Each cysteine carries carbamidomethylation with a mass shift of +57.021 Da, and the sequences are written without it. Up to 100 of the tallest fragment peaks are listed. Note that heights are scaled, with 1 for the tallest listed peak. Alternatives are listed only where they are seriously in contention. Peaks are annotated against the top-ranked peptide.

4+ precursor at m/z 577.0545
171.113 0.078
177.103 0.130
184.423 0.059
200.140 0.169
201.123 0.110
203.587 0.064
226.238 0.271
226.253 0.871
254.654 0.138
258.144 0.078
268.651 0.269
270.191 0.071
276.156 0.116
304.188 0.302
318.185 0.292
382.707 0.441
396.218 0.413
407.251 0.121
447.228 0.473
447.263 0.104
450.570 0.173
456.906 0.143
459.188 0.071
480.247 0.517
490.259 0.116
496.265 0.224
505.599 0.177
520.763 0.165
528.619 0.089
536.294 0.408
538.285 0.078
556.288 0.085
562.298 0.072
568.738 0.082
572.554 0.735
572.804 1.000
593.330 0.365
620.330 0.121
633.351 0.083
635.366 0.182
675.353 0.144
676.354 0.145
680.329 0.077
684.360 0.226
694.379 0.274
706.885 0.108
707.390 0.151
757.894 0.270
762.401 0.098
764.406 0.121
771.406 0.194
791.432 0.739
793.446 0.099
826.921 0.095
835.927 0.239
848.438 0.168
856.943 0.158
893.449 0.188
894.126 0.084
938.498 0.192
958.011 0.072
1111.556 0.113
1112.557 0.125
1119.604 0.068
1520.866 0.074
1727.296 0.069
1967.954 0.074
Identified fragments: 572.804 parent-NH3++++, 791.432 y7+, 572.554 parent-H2O++++, 480.247 y4+, 447.228 b7++, 382.707 b6++, 396.218 y7++, 536.294 b4+, 593.330 y5+, 318.185 b5++, 694.379 y6+, 757.894 b12++, 268.651 b4++, 835.927 y14++, 684.360 b11++, 771.406 y13++, 938.498 y8+, 893.449 b7+, 635.366 b5+, 505.599 b12+++, 200.140 int. AK, 848.438 b14-NH3++, 520.763 b8++, 856.943 b14++, 707.390 y12++ isotope, 675.353 b11-H2O++, 1112.557 b9+ isotope, 764.406 b6+, 407.251 b3+, 620.330 b10++, 276.156 y2+, 1111.556 b9+, 706.885 y12++, 762.401 y13-H2O++, 826.921 y14-H2O++, 633.351 y11++, 171.113 int. IG, 258.144 y2-H2O+, 270.191 b2+
Assignment: LRHEVEEFAKQFPTIGFEK (confidence 0.99)
Mods: none
Elemental formula: C107H161N27O30
Monoisotopic mass: 2304.1903 Da
Matched intensity: 71%
Backbone bonds with an ion: 15 of 18
Neutral mass: 2304.189 Da

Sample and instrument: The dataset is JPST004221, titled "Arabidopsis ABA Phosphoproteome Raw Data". The material is from Arabidopsis thaliana. Conditions of this sample: strain: Col-0; genotype: wild type; material: shoot; treatment: abscisic acid (ABA); dose: 50 µM; time: 90 min; extract: phosphopeptide enrichment (HAMMOC). Proteolytic enzyme: trypsin. Measured on Q Exactive (HCD).